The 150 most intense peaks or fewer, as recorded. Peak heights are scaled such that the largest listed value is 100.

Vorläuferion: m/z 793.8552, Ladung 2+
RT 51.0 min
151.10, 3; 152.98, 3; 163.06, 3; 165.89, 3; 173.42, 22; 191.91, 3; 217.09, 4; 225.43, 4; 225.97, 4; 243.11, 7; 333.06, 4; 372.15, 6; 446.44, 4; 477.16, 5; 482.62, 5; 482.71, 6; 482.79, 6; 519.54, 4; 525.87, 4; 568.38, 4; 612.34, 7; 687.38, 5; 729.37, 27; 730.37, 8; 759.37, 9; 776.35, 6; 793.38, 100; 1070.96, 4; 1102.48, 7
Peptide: NQELSSM(+15.99)DM(+15.99)SSVVK (0.60); something unlisted (0.40)
Observed mass: 1585.696 Da
Fragment annotation: 1102.48 [y(10)]; 243.11 [b(2)]; 372.15 [b(3)]

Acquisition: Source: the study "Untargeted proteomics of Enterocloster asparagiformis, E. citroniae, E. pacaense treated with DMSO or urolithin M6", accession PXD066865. Experimental condition: material: cell lysate; treatment: vehicle (DMSO); time: 4 h. Proteolysis: trypsin. The spectra were recorded on Orbitrap Fusion.